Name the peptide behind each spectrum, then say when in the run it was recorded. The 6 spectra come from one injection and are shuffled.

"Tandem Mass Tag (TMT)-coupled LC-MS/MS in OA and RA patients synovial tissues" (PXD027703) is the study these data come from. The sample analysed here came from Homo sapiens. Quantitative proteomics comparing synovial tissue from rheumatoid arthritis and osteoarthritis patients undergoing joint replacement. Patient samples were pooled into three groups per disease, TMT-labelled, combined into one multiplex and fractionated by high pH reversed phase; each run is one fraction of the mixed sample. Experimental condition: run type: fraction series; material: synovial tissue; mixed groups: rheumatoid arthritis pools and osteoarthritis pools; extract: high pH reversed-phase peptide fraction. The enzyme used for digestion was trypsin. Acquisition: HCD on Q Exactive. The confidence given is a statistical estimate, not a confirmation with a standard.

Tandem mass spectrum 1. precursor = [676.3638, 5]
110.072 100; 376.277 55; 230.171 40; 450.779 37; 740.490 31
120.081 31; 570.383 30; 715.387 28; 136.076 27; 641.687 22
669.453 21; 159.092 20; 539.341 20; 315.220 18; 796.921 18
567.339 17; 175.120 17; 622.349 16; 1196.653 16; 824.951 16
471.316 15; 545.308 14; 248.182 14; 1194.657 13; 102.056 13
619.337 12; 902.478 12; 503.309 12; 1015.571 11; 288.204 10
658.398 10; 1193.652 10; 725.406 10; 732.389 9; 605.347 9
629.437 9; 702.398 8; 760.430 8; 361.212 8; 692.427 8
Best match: (+229.16)-AVAVVAHQQLSEGEHYWEVDVGDK(+229.16)PR
Confidence in the match: very high
Assigned peaks:
110.072 100 <imm(H)>; 376.277 55 <?>; 230.171 40 <intact tag>; 450.779 37 <y_6 2+>; 740.490 31 <b_6>
120.081 31 <?>; 570.383 30 <b_4>; 715.387 28 <y_10 2+>; 136.076 27 <imm(Y)>; 641.687 22 <?>
669.453 21 <b_5>; 159.092 20 <imm(W)>; 539.341 20 <?>; 315.220 18 <y_3 2+>; 796.921 18 <y_11 2+>
567.339 17 <b_9 2+>; 175.120 17 <y_1>; 622.349 16 <y_9 2+>; 1196.653 16 <?>; 824.951 16 <b_14 2+>
471.316 15 <b_3>; 545.308 14 <?>; 248.182 14 <?>; 1194.657 13 <?>; 102.056 13 <imm(E)>
619.337 12 <?>; 902.478 12 <?>; 503.309 12 <b_8 2+>; 1015.571 11 <y_7>; 288.204 10 <?>
658.398 10 <?>; 1193.652 10 <?>; 725.406 10 <?>; 732.389 9 <?>; 605.347 9 <?>
629.437 9 <y_3>; 702.398 8 <?>; 760.430 8 <b_13 2+>; 361.212 8 <?>; 692.427 8 <?>
tR = 44.4 min

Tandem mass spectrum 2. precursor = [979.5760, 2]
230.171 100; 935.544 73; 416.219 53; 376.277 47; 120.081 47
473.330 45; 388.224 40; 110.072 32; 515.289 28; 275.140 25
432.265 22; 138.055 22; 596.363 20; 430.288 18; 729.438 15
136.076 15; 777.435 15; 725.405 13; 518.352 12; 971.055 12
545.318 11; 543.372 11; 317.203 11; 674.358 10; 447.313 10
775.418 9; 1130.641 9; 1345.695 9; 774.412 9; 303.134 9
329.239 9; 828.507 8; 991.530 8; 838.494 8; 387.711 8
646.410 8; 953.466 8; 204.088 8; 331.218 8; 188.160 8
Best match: (+229.16)-SLLGEVEQNLQAAK(+229.16)
Confidence in the match: very high
Assigned peaks:
230.171 100 <intact tag>; 935.544 73 <?>; 416.219 53 <?>; 376.277 47 <y_1>; 120.081 47 <?>
473.330 45 <?>; 388.224 40 <?>; 110.072 32 <?>; 515.289 28 <?>; 275.140 25 <?>
432.265 22 <?>; 138.055 22 <?>; 596.363 20 <?>; 430.288 18 <b_2>; 729.438 15 <b_5>
136.076 15 <?>; 777.435 15 <?>; 725.405 13 <?>; 518.352 12 <y_3>; 971.055 12 <prec-NH3 2+>
545.318 11 <?>; 543.372 11 <b_3>; 317.203 11 <b_1>; 674.358 10 <?>; 447.313 10 <y_2>
775.418 9 <?>; 1130.641 9 <y_8>; 1345.695 9 <?>; 774.412 9 <?>; 303.134 9 <?>
329.239 9 <?>; 828.507 8 <b_6>; 991.530 8 <?>; 838.494 8 <?>; 387.711 8 <?>
646.410 8 <y_4>; 953.466 8 <?>; 204.088 8 <?>; 331.218 8 <?>; 188.160 8 <?>
tR = 51.4 min

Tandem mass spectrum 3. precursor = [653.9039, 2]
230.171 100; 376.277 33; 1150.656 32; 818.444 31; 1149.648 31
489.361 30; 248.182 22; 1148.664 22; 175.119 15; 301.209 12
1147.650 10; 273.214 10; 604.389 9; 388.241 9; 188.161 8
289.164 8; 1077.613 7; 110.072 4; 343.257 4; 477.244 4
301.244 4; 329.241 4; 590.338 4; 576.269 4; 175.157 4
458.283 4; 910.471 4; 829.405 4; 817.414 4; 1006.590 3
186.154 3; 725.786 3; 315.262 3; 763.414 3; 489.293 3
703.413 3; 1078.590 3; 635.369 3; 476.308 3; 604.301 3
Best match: (+229.16)-ASTTLDIK(+229.16)
Confidence in the match: very high
Assigned peaks:
230.171 100 <intact tag>; 376.277 33 <y_1>; 1150.656 32 <?>; 818.444 31 <b_6>; 1149.648 31 <?>
489.361 30 <y_2>; 248.182 22 <?>; 1148.664 22 <?>; 175.119 15 <?>; 301.209 12 <b_1>
1147.650 10 <?>; 273.214 10 <a_1>; 604.389 9 <y_3>; 388.241 9 <b_2>; 188.161 8 <?>
289.164 8 <?>; 1077.613 7 <?>; 110.072 4 <?>; 343.257 4 <?>; 477.244 4 <?>
301.244 4 <?>; 329.241 4 <?>; 590.338 4 <b_4>; 576.269 4 <?>; 175.157 4 <?>
458.283 4 <?>; 910.471 4 <?>; 829.405 4 <?>; 817.414 4 <?>; 1006.590 3 <y_7>
186.154 3 <?>; 725.786 3 <?>; 315.262 3 <?>; 763.414 3 <?>; 489.293 3 <b_3>
703.413 3 <b_5>; 1078.590 3 <?>; 635.369 3 <?>; 476.308 3 <?>; 604.301 3 <?>
tR = 26.4 min

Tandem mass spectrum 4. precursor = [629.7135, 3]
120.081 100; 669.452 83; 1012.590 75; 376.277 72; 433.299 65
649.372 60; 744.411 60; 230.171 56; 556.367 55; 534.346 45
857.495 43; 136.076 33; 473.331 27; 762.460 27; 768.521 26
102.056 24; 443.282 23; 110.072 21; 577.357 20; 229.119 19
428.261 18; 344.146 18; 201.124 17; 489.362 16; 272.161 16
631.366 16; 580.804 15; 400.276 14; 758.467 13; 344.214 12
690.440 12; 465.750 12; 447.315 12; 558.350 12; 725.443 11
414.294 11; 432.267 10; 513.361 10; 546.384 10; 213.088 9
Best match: (+229.16)-NVLIVEDIIDTGK(+229.16)
Confidence in the match: very high
Assigned peaks:
120.081 100 <?>; 669.452 83 <b_4>; 1012.590 75 <b_7>; 376.277 72 <y_1>; 433.299 65 <y_2>
649.372 60 <y_4>; 744.411 60 <?>; 230.171 56 <intact tag>; 556.367 55 <b_3>; 534.346 45 <y_3>
857.495 43 <?>; 136.076 33 <?>; 473.331 27 <?>; 762.460 27 <y_5>; 768.521 26 <b_5>
102.056 24 <imm(E)>; 443.282 23 <b_2>; 110.072 21 <?>; 577.357 20 <?>; 229.119 19 <internal VE>
428.261 18 <?>; 344.146 18 <internal VED>; 201.124 17 <internal VE-CO>; 489.362 16 <?>; 272.161 16 <?>
631.366 16 <y_4-H2O>; 580.804 15 <?>; 400.276 14 <?>; 758.467 13 <?>; 344.214 12 <b_1>
690.440 12 <?>; 465.750 12 <?>; 447.315 12 <?>; 558.350 12 <?>; 725.443 11 <?>
414.294 11 <?>; 432.267 10 <?>; 513.361 10 <?>; 546.384 10 <?>; 213.088 9 <?>
tR = 53.6 min

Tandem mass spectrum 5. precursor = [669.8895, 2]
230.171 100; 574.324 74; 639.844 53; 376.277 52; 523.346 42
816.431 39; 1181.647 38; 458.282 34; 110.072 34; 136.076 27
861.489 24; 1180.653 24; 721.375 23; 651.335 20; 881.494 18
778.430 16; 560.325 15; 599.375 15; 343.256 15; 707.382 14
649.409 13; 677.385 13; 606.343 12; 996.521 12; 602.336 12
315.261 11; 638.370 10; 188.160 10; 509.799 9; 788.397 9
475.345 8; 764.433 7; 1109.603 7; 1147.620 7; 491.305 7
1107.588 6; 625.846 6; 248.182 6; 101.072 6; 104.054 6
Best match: (+229.16)-LDGSVDFK(+229.16)
Confidence in the match: very high
Assigned peaks:
230.171 100 <intact tag>; 574.324 74 <?>; 639.844 53 <?>; 376.277 52 <y_1>; 523.346 42 <y_2>
816.431 39 <b_6>; 1181.647 38 <?>; 458.282 34 <b_2>; 110.072 34 <?>; 136.076 27 <?>
861.489 24 <?>; 1180.653 24 <?>; 721.375 23 <?>; 651.335 20 <?>; 881.494 18 <y_6>
778.430 16 <?>; 560.325 15 <?>; 599.375 15 <?>; 343.256 15 <b_1>; 707.382 14 <?>
649.409 13 <?>; 677.385 13 <?>; 606.343 12 <?>; 996.521 12 <y_7>; 602.336 12 <b_4>
315.261 11 <a_1>; 638.370 10 <y_3>; 188.160 10 <?>; 509.799 9 <?>; 788.397 9 <?>
475.345 8 <?>; 764.433 7 <?>; 1109.603 7 <?>; 1147.620 7 <?>; 491.305 7 <?>
1107.588 6 <?>; 625.846 6 <?>; 248.182 6 <?>; 101.072 6 <?>; 104.054 6 <?>
tR = 32.9 min

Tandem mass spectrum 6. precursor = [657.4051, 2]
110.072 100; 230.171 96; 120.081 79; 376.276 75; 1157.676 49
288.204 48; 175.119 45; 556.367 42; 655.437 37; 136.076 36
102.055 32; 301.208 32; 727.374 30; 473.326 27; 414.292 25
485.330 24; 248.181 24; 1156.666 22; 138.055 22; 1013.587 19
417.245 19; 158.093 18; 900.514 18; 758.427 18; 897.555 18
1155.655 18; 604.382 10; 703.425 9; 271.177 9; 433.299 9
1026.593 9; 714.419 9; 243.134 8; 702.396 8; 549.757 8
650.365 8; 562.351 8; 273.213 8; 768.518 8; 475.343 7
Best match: (+229.16)-ALAAVLEELR
Confidence in the match: very high
Assigned peaks:
110.072 100 <?>; 230.171 96 <intact tag>; 120.081 79 <?>; 376.276 75 <?>; 1157.676 49 <?>
288.204 48 <y_2>; 175.119 45 <y_1>; 556.367 42 <b_4>; 655.437 37 <b_5>; 136.076 36 <?>
102.055 32 <imm(E)>; 301.208 32 <b_1>; 727.374 30 <?>; 473.326 27 <?>; 414.292 25 <b_2>
485.330 24 <b_3>; 248.181 24 <?>; 1156.666 22 <?>; 138.055 22 <?>; 1013.587 19 <y_9>
417.245 19 <y_3>; 158.093 18 <y_1-NH3>; 900.514 18 <y_8>; 758.427 18 <?>; 897.555 18 <b_7>
1155.655 18 <?>; 604.382 10 <?>; 703.425 9 <?>; 271.177 9 <y_2-NH3>; 433.299 9 <?>
1026.593 9 <b_8>; 714.419 9 <?>; 243.134 8 <?>; 702.396 8 <?>; 549.757 8 <?>
650.365 8 <?>; 562.351 8 <?>; 273.213 8 <a_1>; 768.518 8 <b_6>; 475.343 7 <?>
tR = 55.7 min